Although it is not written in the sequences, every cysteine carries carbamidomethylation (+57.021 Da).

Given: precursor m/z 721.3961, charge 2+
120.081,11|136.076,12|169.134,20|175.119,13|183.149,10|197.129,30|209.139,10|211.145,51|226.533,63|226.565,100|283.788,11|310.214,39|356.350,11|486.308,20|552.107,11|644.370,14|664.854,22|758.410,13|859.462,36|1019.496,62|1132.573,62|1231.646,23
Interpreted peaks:
m/z 175.12: y1+ +R
m/z 486.31: y4+ +PLT
m/z 644.37: y6+ +SA
m/z 758.41: y7+ +N
m/z 859.46: y8+ +T
m/z 1019.50: y9+ +C
m/z 1132.57: y10+ +L
m/z 1231.65: y11+ +V
m/z 664.85: y12++ +P
m/z 211.15: b2+ +LP
m/z 310.21: b3+ +V
m/z 183.15: a2+
m/z 169.13: internal PV-CO
m/z 197.13: internal PV
Proposed peptide: LPVLCTNSAPLTR [secure]
Formula: C62H108N18O19S
Calculated mass: 1440.7759 Da
Mass error: +1.2 ppm
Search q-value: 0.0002

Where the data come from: Species: Fomitopsis pinicola. Proteins were cut into peptides with trypsin. Instrument | Orbitrap Exploris 480.